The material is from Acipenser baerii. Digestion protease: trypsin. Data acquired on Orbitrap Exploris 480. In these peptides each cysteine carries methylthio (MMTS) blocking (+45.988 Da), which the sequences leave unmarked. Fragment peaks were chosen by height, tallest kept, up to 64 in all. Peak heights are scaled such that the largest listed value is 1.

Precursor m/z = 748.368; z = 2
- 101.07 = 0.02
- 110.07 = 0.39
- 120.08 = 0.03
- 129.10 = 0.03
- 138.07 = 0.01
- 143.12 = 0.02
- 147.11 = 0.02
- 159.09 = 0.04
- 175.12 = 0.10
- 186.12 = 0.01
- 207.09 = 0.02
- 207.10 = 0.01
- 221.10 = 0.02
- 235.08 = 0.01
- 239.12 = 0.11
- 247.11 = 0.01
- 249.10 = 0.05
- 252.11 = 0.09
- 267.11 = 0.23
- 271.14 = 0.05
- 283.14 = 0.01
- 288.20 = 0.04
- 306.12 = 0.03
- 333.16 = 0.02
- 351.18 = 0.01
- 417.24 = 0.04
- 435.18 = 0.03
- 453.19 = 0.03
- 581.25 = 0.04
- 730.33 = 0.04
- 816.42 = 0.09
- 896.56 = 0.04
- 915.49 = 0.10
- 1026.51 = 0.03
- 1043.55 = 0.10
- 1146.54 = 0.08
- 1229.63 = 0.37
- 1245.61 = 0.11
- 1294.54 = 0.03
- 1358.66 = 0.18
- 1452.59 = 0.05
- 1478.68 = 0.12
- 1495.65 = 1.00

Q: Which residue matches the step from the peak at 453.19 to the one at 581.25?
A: With a residue mass of 128.06, glutamine (Q) matches the gap of 128.06.

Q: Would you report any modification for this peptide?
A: No, nothing to report.

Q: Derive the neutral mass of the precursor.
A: Using (m/z − 1.00728) × 2, the mass is 1494.721 Da.

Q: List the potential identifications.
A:
- HEWQVNGLDEIR (0.99)

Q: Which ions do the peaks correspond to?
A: 175.12 y(1), 288.20 y(2), 417.24 y(3), 816.42 y(7), 915.49 y(8), 1043.55 y(9), 1229.63 y(10), 1358.66 y(11), 267.11 b(2), 453.19 b(3), 581.25 b(4), 1026.51 y(9)-NH3, 249.10 b(2)-H2O, 435.18 b(3)-H2O, 239.12 a(2), 101.07 imm(Q), 110.07 imm(H), 159.09 imm(W)

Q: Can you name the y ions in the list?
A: y1, y2, y3, y7, y8, y9, y10 and y11.

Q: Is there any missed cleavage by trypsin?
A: No.

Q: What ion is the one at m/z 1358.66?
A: At m/z 1358.66 the ion is y(11), which denotes the last 11 residues (EWQVNGLDEIR), charge 1+.

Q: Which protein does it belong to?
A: Atlastin-3 (EOD39_18645, A0A444V069, Acipenser ruthenus), residues 439 to 450; the same sequence is also encoded elsewhere (other genes: 1).